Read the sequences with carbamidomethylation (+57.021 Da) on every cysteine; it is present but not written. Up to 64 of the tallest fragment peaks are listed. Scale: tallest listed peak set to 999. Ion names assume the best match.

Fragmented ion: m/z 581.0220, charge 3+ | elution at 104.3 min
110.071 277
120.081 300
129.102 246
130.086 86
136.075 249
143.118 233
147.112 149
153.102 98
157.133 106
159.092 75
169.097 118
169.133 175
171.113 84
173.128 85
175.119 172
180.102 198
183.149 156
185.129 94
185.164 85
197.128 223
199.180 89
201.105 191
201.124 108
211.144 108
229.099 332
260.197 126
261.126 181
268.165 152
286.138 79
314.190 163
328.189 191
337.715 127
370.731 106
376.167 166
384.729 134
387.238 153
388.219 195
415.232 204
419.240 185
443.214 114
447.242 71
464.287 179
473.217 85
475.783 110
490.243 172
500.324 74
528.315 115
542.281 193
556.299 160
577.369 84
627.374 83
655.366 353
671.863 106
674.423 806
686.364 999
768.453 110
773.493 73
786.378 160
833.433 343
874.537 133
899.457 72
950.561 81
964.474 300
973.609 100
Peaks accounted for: y(1) = 147.112 | y(2) = 260.197 | y(4) = 464.287 | y(5) = 577.369 | y(6) = 674.423 | y(6)^2 = 337.715 | y(7) = 773.493 | y(8) = 874.537 | y(9) = 973.609 | b(2) = 211.144 | b(4) = 419.240 | b(5) = 556.299 | b(6) = 655.366 | b(6)^2 = 328.189 | b(7) = 768.453 | b(7)^2 = 384.729 | y(1)-H2O = 129.102 | y(1)-NH3 = 130.086 | b(9)-H2O = 950.561 | b(9)-H2O^2 = 475.783 | a(2) = 183.149 | a(6) = 627.374 | internal PLG = 268.165 | internal PLGF = 415.232 | internal PAHH = 443.214 | internal PLGFL = 528.315 | internal PAHHV = 542.281 | imm. H = 110.071 | imm. F = 120.081
What it could be:
1. LPAHHVIVTVPLGFLK (very high, 99%)
Modifications: none | Theoretical neutral mass: 1740.0450 Da | Bonds covered: 12 of 15 | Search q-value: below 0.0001 | From protein: Peroxisomal N(1)-acetyl-spermine/spermidine oxidase (Paox, Q8C0L6) | Protein's organism: Mus musculus | Measured neutral mass: 1740.044 Da | Order not fixed by the main ion series: L1-P2, A3-H4, G13-F14
Apparently also in the isolation window: VPMFPVPMSR, charge 2, m/z 580.80; its peaks: y(1) = 175.119 | b(2) = 197.128 | y(4) = 490.243 | y(6) = 686.364 | y(7) = 833.433 | b(8) = 899.457 | y(8) = 964.474

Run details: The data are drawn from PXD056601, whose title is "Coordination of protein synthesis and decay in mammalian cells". The origin of the sample is Mus musculus. Protease for the digest: trypsin. The spectra come from Orbitrap Exploris 480, and fragmentation was by HCD.